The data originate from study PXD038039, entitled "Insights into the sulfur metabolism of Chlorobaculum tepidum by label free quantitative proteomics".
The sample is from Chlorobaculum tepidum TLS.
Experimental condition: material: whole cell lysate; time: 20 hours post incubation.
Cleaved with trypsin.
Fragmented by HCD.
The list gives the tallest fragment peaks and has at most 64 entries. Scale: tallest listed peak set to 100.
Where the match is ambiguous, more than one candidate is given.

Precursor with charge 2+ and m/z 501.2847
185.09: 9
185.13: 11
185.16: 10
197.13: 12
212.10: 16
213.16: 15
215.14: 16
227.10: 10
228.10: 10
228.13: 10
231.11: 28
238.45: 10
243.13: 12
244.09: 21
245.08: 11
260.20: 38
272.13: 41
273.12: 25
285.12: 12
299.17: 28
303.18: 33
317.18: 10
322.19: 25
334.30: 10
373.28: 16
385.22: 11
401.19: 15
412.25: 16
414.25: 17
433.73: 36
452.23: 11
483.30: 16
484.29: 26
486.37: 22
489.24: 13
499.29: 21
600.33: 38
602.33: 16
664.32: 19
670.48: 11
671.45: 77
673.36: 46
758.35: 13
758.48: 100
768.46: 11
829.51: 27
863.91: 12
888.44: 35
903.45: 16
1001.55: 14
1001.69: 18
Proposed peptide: GDASGQLLLK (almost certain)
Modified residues: none
Calculated mass: 1000.5553 Da
Mass error: -0.5 ppm
Explained intensity: 34%
Bonds covered: 6 of 9
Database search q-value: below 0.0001
Observed mass: 1000.555 Da
Fragment ions: 758.48 y7, 671.45 y6, 260.20 y2, 299.17 int. GQL, 829.51 y8, 273.12 int. SGQ, 486.37 y4, 244.09 b3, 412.25 int. GQLL, 373.28 y3